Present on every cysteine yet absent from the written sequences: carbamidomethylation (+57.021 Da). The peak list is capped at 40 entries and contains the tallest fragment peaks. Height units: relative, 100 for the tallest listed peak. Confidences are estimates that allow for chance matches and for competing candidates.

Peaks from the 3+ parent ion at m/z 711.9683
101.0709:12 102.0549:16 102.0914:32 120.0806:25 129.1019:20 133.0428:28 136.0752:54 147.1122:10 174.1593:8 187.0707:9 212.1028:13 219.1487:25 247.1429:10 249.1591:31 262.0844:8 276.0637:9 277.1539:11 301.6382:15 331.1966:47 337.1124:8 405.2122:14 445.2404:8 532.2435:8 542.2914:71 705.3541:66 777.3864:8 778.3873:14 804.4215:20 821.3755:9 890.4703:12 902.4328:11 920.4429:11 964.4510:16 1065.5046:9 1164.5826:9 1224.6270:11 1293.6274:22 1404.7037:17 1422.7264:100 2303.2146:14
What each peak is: 542.29 (y5); 705.35 (y6); 136.08 (immonium Y); 331.20 (y3); 133.04 (immonium C(cam)); 219.15 (a2); 120.08 (immonium F); 129.10 (y1-H2O); 804.42 (y7); 964.45 (y8); 102.05 (immonium E); 212.10 (internal-PN); 147.11 (y1); 247.14 (b2); 276.06 (internal-CD); 1065.50 (y9); 187.07 (internal-GE); 445.24 (y4); 262.08 (internal-TC)
Peptide matches:
  VFCDMETGETCVYPNPSK 0.99
PTMs: only the fixed ones
Chemical formula: C90H136N22O32S3
Mass error: -1.1 ppm
Bond coverage: 9 of 17
Measured neutral mass: 2132.883 Da

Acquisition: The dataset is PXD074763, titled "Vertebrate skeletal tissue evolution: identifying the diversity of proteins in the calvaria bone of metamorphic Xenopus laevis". This sample is of Xenopus laevis origin. The proteins underwent trypsin digestion. Spectrometer: Q Exactive HF-X. Multiply charged fragments may be listed at their singly charged m/z, since the data were charge-deconvoluted.